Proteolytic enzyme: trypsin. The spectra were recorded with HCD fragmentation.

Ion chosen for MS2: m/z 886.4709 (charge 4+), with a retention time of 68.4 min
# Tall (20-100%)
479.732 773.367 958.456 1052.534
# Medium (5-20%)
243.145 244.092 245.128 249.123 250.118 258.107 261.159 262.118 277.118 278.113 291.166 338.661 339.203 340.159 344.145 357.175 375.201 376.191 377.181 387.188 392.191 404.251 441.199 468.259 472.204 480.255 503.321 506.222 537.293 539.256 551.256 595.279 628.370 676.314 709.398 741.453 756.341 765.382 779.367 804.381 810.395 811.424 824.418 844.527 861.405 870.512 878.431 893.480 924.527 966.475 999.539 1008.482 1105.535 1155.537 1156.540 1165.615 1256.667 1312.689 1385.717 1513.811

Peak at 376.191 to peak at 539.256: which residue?
Delta = 163.065; match: tyrosine (Y) (residue mass 163.063).

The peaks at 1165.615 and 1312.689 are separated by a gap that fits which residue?
The gap equals 147.074 and corresponds to phenylalanine (F), which has a residue mass of 147.068.

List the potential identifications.
KNPQLQDLDIFVNYVEIKEGSLLLPHYNSR [0.99]

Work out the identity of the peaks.
y3 376.191, y4 539.256, y5 676.314, y5 2+ 338.661, y6 773.367, y6 2+ 387.188, y8 999.539, y11 1256.667, y12 1385.717, y13 1513.811, b2 243.145, b4 468.259, b6 709.398, b7 824.418, b9 1052.534, b10 1165.615, b11 1312.689, y2-NH3 245.128, y6-NH3 756.341, int(QD) 244.092, int(NY-CO) 250.118, int(IF) 261.159, int(NY) 278.113, int(PQL) 339.203, int(NPQ) 340.159, int(DLD) 344.145, int(LQD) 357.175, int(VNY) 377.181, int(QDLD) 472.204, int(NYVE) 506.222
Likely also present: NFLAGEEDNVISQIQKPVEDLTFPGSAQEVDR, 4+, precursor 887.19. Ions: b2 262.118, b3 375.201, y7 804.381, y8 861.405, y9 958.456